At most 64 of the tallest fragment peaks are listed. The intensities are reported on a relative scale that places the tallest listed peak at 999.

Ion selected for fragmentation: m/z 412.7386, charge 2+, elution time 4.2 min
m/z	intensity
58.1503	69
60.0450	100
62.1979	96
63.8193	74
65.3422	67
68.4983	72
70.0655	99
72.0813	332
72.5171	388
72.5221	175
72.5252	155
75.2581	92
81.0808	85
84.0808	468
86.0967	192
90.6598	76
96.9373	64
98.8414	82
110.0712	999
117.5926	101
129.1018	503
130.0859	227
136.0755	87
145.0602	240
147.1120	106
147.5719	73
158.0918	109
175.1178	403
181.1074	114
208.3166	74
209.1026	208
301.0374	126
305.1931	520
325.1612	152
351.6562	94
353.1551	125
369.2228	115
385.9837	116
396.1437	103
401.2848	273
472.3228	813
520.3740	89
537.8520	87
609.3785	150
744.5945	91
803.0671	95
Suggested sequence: SGAHAIIR - 99%
Modifications: none
Monoisotopic mass: 823.4664 Da
Mass error: -4.6 ppm
Intensity explained: 51%
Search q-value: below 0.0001
Protein's organism: Nitrospira moscoviensis
Order not fixed by the main ion series: none
Ion assignments: 110.07 = immonium H; 472.32 = y4; 305.19 = y5^2; 175.12 = y1; 401.28 = y3; 145.06 = b2; 209.10 = int(AH); 86.10 = immonium L/I; 325.16 = a4; 609.38 = y5; 353.16 = b4; 369.22 = y7^2; 181.11 = int(AH-CO); 158.09 = y1-NH3; 60.05 = a1

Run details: In terms of species, the sample is from Nitrospira moscoviensis. Sample details: run type: fraction series; strain: M-1; genome: NZ_CP011801.1; material: cells; medium: NOB mineral salts medium with nitrite; setting: membrane bioreactor, steady state; extract: soluble protein fraction, high pH reversed-phase fractionated; fraction: high pH fraction 8. Proteins were digested with trypsin. Note that the instrument was Q Exactive.